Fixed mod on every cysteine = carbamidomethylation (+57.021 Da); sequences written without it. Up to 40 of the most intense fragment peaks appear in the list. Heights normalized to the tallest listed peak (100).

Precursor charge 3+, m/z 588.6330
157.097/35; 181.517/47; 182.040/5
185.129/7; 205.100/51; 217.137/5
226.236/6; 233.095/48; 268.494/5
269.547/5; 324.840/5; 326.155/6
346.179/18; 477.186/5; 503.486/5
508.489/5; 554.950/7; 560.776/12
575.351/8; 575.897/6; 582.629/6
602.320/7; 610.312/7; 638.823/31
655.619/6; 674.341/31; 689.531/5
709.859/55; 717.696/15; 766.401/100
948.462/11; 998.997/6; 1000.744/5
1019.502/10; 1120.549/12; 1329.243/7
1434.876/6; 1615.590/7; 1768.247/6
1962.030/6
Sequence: TMLAAGVTAEEDKAASAK
Estimated confidence: almost certain, 99%
Calculated mass: 1762.8771 Da | Bond coverage: 10 of 17 | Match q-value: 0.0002 | Protein: Uncharacterized protein (CHLRE_10g440550v5, A0A2K3DAH4) | Position in protein: 2723-2740 | Protein's organism: Chlamydomonas reinhardtii | Order taken from the database: E10-D12, K13-K18
Ions assigned: y16++ 766.40, y15++ 709.86, a2 205.10, b2 233.10, GV internal 157.10, y14++ 674.34, y13++ 638.82, b3 346.18, y11++ 560.78, y11 1120.55, y9 948.46, y10 1019.50, y6 575.35, y12++ 610.31, LA internal 185.13, y17+++ 554.95, p-H2O+++ 582.63

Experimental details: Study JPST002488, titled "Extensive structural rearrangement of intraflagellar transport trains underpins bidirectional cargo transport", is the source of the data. Sampled organism(s): Chlamydomonas reinhardtii. The sample: strain: CC-4422 (dhc1b-3, mt+); genotype: dhc1b-3 temperature-sensitive dynein-2 heavy chain mutant; material: cilia; treatment: 34 °C for 10 hours, in situ DSSO cross-linking; medium: Tris-acetate-phosphate (TAP); extract: DSSO cross-linked peptides, size exclusion chromatography fraction; fraction: SEC C4. The protease here was trypsin. Acquisition instrument: Orbitrap Eclipse.